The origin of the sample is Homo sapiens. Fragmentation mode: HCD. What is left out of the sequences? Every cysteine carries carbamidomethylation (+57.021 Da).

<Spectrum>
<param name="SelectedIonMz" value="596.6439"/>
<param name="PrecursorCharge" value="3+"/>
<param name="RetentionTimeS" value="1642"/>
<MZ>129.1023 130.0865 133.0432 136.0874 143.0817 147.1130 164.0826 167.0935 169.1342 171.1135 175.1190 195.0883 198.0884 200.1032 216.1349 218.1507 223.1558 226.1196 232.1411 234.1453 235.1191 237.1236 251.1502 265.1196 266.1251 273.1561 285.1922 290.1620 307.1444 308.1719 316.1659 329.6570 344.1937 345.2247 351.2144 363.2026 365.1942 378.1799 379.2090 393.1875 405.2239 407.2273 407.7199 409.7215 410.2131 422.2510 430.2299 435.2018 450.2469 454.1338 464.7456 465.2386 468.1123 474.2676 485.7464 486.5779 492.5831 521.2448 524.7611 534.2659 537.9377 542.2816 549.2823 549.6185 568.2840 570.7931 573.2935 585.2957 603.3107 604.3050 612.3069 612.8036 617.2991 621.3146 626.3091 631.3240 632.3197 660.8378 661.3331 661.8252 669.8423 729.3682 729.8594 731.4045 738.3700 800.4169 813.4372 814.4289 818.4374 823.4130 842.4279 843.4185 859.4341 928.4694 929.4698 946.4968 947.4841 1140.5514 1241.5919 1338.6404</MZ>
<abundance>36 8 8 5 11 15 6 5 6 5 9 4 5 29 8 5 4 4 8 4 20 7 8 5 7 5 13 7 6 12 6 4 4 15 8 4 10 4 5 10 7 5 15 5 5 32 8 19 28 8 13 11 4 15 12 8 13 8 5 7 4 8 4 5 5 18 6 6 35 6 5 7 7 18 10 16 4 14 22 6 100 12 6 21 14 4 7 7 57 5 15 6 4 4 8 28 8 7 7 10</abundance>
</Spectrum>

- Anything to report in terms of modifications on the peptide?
  No modifications to list.

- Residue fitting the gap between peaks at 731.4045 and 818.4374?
  Spacing 87.0329 -> serine (S), residue mass 87.0320.

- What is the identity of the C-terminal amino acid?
  Arginine, written R.

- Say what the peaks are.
  669.8423 y12++, 818.4374 y7, 603.3107 y5, 422.2510 a5, 200.1032 b3, 450.2469 b5, 946.4968 y8, 661.3331 y12-NH3++, 731.4045 y6, 235.1191 int HP, 570.7931 y10++, 621.3146 y11++, 345.2247 y3, 842.4279 b9, 474.2676 y4, 738.3700 y13++, 660.8378 y12-H2O++, 464.7456 y8-H2O++, 729.3682 y13-H2O++, 485.7464 b10++, 308.1719 int GLH, 143.0817 b2, 465.2386 y8-NH3++, 393.1875 int HPTG, 175.1190 y1, 251.1502 int LH, 542.2816 y9++, 929.4698 y8-NH3, 232.1411 y2, 521.2448 int PTGHQ, 216.1349 int SK, 612.8036 y11-NH3++, 405.2239 int GLHP, 266.1251 int HQ, 814.4289 a9, 729.8594 y13-NH3++, 585.2957 y5-H2O, 167.0935 int GH-CO, 171.1135 int GL, 379.2090 int AGLH, 549.6185 y15+++ M+1, 409.7215 y7++, 612.3069 y11-H2O++, 549.2823 y15+++, 195.0883 int GH, 344.1937 int QSK, 223.1558 int LH-CO

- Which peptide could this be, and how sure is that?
  AAGLHPTGHQSKEELGR
Certainty: 99%